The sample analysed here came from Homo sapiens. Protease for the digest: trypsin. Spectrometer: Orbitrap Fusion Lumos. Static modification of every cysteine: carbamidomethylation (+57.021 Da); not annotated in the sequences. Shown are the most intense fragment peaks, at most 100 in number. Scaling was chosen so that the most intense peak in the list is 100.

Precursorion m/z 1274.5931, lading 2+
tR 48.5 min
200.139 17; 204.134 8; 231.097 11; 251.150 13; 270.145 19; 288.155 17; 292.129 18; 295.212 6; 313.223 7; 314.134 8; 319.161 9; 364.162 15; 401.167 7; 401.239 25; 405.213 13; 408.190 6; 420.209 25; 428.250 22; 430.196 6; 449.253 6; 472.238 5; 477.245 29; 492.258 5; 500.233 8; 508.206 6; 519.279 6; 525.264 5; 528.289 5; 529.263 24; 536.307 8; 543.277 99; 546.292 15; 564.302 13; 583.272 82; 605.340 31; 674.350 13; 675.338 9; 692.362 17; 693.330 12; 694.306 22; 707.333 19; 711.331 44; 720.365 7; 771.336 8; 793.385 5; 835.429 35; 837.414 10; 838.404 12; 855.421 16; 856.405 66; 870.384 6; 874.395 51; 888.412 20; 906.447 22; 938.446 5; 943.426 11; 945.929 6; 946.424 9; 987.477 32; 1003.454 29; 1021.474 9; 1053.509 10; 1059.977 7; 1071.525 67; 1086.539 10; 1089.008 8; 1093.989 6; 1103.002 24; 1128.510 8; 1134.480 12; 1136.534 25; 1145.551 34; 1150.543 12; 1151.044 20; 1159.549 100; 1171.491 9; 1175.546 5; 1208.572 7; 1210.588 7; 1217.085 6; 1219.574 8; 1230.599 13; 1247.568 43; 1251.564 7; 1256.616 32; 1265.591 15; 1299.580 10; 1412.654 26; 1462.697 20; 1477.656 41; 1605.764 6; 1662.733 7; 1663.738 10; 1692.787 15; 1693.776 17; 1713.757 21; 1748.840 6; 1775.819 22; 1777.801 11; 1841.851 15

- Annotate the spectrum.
  y(2) +PD	231.10
y(6)	707.33
y(7) +K	835.43
y(9) +WD	1136.53
y(10) +D	1251.56
y(12) +PE	1477.66
y(13) +K	1605.76
y(14) +S	1692.79
y(17)(2+) +PTD	1003.45
b(2) +AK	200.14
b(3) +I	313.22
b(4) +D	428.25
b(5) +D	543.28
b(8) +PTD	856.41
b(9) +S	943.43
b(10) +K	1071.53
b(13) +PED	1412.65
b(15) +WD	1713.76
b(16) +K	1841.85
b(19)(2+) +PEH	1103.00
b(20)(2+) +I	1159.55
y(16)-H2O(2+)	945.93
y(16)-NH3(2+)	946.42
b(3)-H2O	295.21
b(5)-H2O	525.26
b(10)-H2O	1053.51
b(19)-H2O(2+)	1093.99
b(20)-H2O(2+)	1150.54
b(20)-NH3(2+)	1151.04
prec-H2O(2+)	1265.59
internal HI	251.15
internal DPT	314.13
internal PEH	364.16
internal PTDS	401.17
internal KIDD	472.24
internal PEHI	477.25
internal KPEH	492.26
internal PTDSK	529.26
y(14) 13C	1693.78

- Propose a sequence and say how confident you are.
  AKIDDPTDSKPEDWDKPEHIPD
Match confidence: 99%

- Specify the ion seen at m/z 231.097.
  That's y(2) at m/z 231.097, in other words the last 2 residues (PD), charge 1+.

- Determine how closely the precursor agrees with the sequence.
  Compared with the calculated m/z (1274.5955), the error amounts to -1.9 ppm.